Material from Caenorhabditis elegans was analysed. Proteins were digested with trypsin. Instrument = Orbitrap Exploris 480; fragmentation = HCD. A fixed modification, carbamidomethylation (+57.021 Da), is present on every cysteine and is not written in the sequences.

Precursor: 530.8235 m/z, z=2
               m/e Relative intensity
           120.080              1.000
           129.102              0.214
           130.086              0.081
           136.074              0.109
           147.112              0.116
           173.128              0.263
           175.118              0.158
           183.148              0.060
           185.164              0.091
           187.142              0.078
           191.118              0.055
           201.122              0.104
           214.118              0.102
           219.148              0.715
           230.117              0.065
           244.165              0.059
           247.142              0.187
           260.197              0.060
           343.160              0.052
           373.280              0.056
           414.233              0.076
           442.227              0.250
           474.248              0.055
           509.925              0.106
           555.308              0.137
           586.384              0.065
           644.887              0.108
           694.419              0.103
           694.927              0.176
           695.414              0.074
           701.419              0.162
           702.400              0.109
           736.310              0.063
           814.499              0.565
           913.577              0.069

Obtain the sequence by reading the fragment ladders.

From precursor m/z 530.8235 and charge 2+, the neutral mass comes to 1059.632 Da.

With water plus a proton (19.018) as the starting point, the y ladder from the C-terminus reads:
y1 147.112: +128.094 = K
y2 260.197: +113.085 = L/I
y3 373.280: +113.083 = L/I
y5 586.384: +213.104 = possibly G + R, or N + V
y6 701.419: +115.035 = D
y7 814.499: +113.080 = L/I
y8 913.577: +99.078 = V
From the final y ion to the whole peptide (MH+): 147.06 = F

That gives FVLD[213.104 Da]LLK; these steps do not settle the rest. L is written for L/I.

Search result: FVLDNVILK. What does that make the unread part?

213.104 Da is NV, whose residues add up to 213.111.
Its calculated mass is 1059.633 Da, and the precursor gives 1059.632.

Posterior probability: 0.99
Labelled peaks: imm(F) 120.080; y1-H2O+ 129.102; y1-NH3+ 130.086; y1+ 147.112; int. NV 214.118; a2+ 219.148; b2+ 247.142; y2+ 260.197; int. LDN 343.160; y3+ 373.280; int. VLDN 442.227; y5+ 586.384; y6+ 701.419; y7+ 814.499; y8+ 913.577